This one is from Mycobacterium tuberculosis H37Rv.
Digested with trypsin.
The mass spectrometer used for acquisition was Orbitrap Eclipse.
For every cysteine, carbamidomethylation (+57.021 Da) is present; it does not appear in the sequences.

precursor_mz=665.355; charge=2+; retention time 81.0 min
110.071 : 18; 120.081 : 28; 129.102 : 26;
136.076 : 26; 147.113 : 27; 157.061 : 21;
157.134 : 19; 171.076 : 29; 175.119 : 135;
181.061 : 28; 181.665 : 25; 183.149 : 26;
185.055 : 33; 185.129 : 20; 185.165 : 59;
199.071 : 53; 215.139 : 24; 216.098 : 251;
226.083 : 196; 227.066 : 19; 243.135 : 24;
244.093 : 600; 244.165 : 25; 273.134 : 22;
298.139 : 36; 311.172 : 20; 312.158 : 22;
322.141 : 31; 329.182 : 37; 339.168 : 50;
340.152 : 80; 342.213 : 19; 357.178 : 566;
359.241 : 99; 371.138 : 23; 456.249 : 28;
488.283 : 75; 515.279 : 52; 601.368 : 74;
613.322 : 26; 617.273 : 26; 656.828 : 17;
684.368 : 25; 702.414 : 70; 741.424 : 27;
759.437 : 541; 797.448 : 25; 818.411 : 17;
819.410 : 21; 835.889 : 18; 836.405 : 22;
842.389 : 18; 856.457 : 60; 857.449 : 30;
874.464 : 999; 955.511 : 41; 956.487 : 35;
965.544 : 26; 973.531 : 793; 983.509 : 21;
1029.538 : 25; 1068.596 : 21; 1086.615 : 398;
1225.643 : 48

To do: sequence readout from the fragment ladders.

The precursor sits at m/z 665.355 with charge 2+, so the neutral mass is 1328.695 Da.

The y ions, taken from the C-terminus, build up from water plus a proton (19.018):
y1 175.119: +156.101 = R
y3 359.241: +184.122 = a gap that fits A + L/I (order open)
y4 488.283: +129.042 = E
y5 601.368: +113.085 = L/I
y6 702.414: +101.046 = T
y7 759.437: +57.023 = G
y8 874.464: +115.027 = D
y9 973.531: +99.067 = V
y10 1086.615: +113.084 = L/I
Interval from the last y ion to the full peptide (MH+): 243.09 = a gap that fits D + Q, or E + N, or G + W (order open)

Reading the b ions from the N-terminus, with a proton (1.007) as the start:
b2 244.093: +243.086 = a gap that fits D + Q, or E + N, or G + W (order open)
b3 357.178: +113.085 = L/I
b4 456.249: +99.071 = V

Putting the steps together: [243.086 Da]LVDGTLE[184.122 Da]R. This is not a full sequence. L is written for L/I.

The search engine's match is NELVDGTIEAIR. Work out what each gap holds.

NE weighs 243.086, for the gap of 243.086.
AI weighs 184.121, for the gap of 184.122.
Its calculated mass is 1328.694 Da, and the precursor gives 1328.695.

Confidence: almost certain, 99%
Fragment assignments:
y1 175.119
y3 359.241
y4 488.283
y5 601.368
y6 702.414
y7 759.437
y8 874.464
y9 973.531
y10 1086.615
b2 244.093
b3 357.178
b4 456.249
y3-NH3 342.213
y7-H2O 741.424
y8-H2O 856.457
y10-H2O 1068.596
b2-H2O 226.083
b2-NH3 227.066
b3-H2O 339.168
b3-NH3 340.152
a2 216.098
a3 329.182
internal-AI-CO 157.134
internal-AI 185.129
internal-TI 215.139
internal-EL 243.135